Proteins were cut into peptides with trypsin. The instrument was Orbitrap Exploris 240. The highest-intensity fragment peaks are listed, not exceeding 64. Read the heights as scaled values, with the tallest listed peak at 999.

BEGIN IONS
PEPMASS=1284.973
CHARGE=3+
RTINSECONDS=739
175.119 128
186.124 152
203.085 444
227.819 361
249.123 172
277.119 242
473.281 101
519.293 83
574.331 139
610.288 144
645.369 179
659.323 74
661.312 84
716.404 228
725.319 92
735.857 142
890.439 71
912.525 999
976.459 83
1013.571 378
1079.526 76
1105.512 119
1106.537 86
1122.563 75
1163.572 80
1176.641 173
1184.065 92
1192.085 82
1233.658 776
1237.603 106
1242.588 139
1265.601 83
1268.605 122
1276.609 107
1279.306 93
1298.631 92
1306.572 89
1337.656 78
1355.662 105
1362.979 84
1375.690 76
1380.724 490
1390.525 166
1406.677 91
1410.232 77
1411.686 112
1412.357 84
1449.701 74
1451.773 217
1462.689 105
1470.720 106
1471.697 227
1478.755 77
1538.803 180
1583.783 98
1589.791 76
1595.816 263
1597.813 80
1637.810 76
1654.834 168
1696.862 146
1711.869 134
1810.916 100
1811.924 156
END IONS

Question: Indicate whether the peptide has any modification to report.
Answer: No reportable modification.

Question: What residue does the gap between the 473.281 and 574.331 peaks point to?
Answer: A residue mass of 101.048, that of threonine (T), matches the observed gap of 101.050.

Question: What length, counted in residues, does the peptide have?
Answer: Number of residues: 38.

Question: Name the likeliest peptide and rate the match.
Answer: EFVGKDTAWAHIDIAGPSFNTGSAFGYTPVAATGAAVR - firm, 99%

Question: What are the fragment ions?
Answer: {"y1": 175.119, "int(GK)": 186.124, "a2": 249.123, "b2": 277.119, "y5": 473.281, "y6": 574.331, "y7": 645.369, "y8": 716.404, "b13++": 735.857, "y10": 912.525, "y11": 1013.571, "b10": 1105.512, "y12": 1176.641, "y25++": 1192.085, "y13": 1233.658, "b11": 1242.588, "precursor-NH3+++": 1279.306, "b12-H2O": 1337.656, "b12": 1355.662, "y14": 1380.724, "y29++": 1410.232, "b27-H2O++": 1411.686, "y15": 1451.773, "b28-NH3++": 1462.689, "b13": 1470.720, "y16": 1538.803, "b14": 1583.783, "y17": 1595.816, "b15-NH3": 1637.810, "b15": 1654.834, "y18": 1696.862, "b16": 1711.869, "y19": 1810.916, "y19 M+1": 1811.924}

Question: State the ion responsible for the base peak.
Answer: The identity of the m/z 912.525 peak is y10: the last 10 residues (PVAATGAAVR), charge 1+.

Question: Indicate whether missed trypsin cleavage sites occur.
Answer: 1 skipped, after K5.

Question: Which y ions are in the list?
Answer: y1, y5, y6, y7, y8, y10, y11, y12, y13, y14, y15, y16, y17, y18, y19, y25 and y29.

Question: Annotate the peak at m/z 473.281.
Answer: The peak at m/z 473.281 is the ion y5, which here means the last 5 residues (GAAVR), charge 1+.